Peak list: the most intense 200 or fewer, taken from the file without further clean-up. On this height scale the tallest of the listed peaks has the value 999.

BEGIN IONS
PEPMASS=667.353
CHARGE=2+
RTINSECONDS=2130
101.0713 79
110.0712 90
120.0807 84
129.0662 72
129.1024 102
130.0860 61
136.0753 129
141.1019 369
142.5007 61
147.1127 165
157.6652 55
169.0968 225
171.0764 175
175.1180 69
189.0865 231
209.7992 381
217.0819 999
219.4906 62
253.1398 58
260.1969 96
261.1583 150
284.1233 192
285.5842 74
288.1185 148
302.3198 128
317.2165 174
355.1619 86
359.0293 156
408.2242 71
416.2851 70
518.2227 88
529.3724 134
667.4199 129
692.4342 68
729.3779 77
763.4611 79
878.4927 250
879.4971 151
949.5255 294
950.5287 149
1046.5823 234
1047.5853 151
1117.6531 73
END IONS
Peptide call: TDAPADAYIVGLK
Assignment confidence: 0.99
Chemical formula: C60H96N14O20
Calculated monoisotopic mass: 1332.6925 Da
Share of listed intensity explained: 69%
Annotation: [(147.1127, "y1"), (260.1969, "y2"), (317.2165, "y3"), (416.2851, "y4"), (529.3724, "y5"), (692.4342, "y6"), (763.4611, "y7"), (878.4927, "y8"), (949.5255, "y9"), (1046.5823, "y10"), (217.0819, "b2"), (288.1185, "b3"), (129.1024, "y1-H2O"), (130.0860, "y1-NH3"), (189.0865, "a2"), (141.1019, "int(AP-CO)"), (169.0968, "int(AP)"), (284.1233, "int(DAP)"), (355.1619, "int(DAPA)"), (518.2227, "int(PADAY)"), (136.0753, "Y immonium"), (879.4971, "y8 isotope"), (950.5287, "y9 isotope"), (1047.5853, "y10 isotope")]

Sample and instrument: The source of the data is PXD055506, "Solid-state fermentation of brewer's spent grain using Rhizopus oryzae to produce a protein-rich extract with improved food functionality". Organisms in this study: Hordeum vulgare and Rhizopus arrhizus. The sample: treatment: solid-state fermentation with Rhizopus oryzae; material: brewer's spent grain. Proteolysis was carried out with trypsin. Measured on Q Exactive HF (HCD).